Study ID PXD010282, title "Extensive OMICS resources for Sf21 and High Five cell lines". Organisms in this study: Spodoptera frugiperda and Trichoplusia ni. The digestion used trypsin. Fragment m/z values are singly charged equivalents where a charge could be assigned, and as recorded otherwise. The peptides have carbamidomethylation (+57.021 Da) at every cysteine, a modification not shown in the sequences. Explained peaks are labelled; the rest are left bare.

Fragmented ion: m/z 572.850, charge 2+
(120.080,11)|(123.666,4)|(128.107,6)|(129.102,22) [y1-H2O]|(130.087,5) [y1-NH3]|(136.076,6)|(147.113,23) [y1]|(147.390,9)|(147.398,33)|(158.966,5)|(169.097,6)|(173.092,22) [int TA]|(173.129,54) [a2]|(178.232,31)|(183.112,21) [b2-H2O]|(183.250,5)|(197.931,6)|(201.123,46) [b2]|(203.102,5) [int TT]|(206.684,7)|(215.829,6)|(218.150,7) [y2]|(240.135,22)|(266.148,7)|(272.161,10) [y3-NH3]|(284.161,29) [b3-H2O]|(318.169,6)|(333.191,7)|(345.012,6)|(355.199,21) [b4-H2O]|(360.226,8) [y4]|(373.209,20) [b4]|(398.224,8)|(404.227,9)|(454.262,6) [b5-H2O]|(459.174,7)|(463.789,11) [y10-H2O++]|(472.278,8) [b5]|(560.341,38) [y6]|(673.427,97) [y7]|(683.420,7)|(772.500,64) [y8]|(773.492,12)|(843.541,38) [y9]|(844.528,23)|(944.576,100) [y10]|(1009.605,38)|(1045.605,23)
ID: VTTAVLSIAAAK
Confidence in the match: very strong, 99%
Molecular formula: C51H93N13O16
Intensity explained: 68%
Source protein: 26S proteasome non-ATPase regulatory subunit 1 (LOC118267453, A0A2H1W0Q6)
Neutral mass: 1143.685 Da
Order taken from the database: V1-T2, S7-I8